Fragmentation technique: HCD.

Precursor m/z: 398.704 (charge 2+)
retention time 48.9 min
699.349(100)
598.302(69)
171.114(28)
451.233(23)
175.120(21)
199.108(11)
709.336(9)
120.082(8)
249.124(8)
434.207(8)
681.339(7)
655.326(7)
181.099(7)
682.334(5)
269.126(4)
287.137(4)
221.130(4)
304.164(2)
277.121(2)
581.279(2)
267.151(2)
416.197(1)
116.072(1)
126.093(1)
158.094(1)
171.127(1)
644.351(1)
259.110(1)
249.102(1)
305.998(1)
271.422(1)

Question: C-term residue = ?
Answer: Arginine, symbol R.

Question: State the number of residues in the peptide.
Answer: It has 6 residues.

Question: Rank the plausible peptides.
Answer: PTFFER
Conf.: 0.99

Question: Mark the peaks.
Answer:
- Imm-F, 120.082
- y1-NH3, 158.094
- a2, 171.114
- y1, 175.120
- b2-H2O, 181.099
- b2, 199.108
- internal TF-CO, 221.130
- internal TF, 249.124
- internal FE-H2O, 259.110
- internal FE, 277.121
- y2-NH3, 287.137
- y2, 304.164
- y3-NH3, 434.207
- y3, 451.233
- y4-NH3, 581.279
- y4, 598.302
- y5-H2O, 681.339
- y5, 699.349